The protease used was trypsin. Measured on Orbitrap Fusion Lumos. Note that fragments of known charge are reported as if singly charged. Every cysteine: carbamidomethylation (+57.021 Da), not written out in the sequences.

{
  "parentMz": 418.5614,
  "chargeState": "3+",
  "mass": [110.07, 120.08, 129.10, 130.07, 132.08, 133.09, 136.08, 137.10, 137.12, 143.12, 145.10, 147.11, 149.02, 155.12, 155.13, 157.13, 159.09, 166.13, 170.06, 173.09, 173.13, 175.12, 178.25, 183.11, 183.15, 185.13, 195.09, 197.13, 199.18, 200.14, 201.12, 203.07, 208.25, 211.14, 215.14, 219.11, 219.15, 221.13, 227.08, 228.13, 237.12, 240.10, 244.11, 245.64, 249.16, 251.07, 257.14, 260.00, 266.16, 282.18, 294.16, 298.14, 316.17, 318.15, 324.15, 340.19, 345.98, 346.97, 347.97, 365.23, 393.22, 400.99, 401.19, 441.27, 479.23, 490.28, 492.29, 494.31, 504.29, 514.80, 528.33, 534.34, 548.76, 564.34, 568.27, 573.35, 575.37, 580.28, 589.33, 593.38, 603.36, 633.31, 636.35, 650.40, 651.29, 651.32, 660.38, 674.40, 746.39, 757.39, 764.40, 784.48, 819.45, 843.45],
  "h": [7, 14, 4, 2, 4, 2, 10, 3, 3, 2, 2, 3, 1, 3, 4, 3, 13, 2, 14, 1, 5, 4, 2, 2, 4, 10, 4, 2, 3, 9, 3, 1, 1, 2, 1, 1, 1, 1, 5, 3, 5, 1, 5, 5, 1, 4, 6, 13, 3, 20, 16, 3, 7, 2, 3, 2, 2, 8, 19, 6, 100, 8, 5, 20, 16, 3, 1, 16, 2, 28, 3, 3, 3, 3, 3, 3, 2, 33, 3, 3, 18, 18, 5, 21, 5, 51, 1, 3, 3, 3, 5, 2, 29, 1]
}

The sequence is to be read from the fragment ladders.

The precursor m/z of 418.5614 at charge 3+ translates to a neutral mass of 1252.662 Da.

For the y series, read from the C-terminus and start from water plus a proton (19.018):
y1 185.13: +166.11 = R(+10.01)
y2 316.17: +131.04 = M
y3 479.23: +163.06 = Y
y4 580.28: +101.05 = T
y5 651.32: +71.04 = A
y6 764.40: +113.08 = L/I
Last y -> MH+ (whole peptide): 489.27 = an unread stretch

The b series is read from the N-terminus and starts from a proton (1.007):
b2 195.09: +194.08 = a gap that may be G + H (this step gives no order)
b3 294.16: +99.07 = V
b4 393.22: +99.06 = V
b5 490.28: +97.06 = P
b6 603.36: +113.08 = L/I
b7 674.40: +71.04 = A

These steps get as far as {194.08}VVPLATYMR[Label:13C(6)15N(4)], leaving the gaps open. Leu and Ile weigh the same, so both are written L.

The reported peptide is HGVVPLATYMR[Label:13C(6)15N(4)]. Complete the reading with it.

HG accounts for the 194.08 gap (calc. 194.080).
The peptide's calculated mass is 1252.663 Da.

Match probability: 99%
Identified fragments:
* 110.07 = imm. H
* 136.08 = imm. Y
* 145.10 = internal AT-CO
* 173.09 = internal AT
* 183.15 = internal PL-CO
* 185.13 = y1+
* 195.09 = b2+
* 197.13 = internal VP
* 211.14 = internal PL
* 245.64 = b5++
* 266.16 = a3+
* 294.16 = b3+
* 316.17 = y2+
* 365.23 = a4+
* 393.22 = b4+
* 479.23 = y3+
* 490.28 = b5+
* 575.37 = a6+
* 580.28 = y4+
* 603.36 = b6+
* 633.31 = y5-H2O+
* 651.32 = y5+
* 674.40 = b7+
* 746.39 = y6-H2O+
* 764.40 = y6+
* 843.45 = y7-H2O+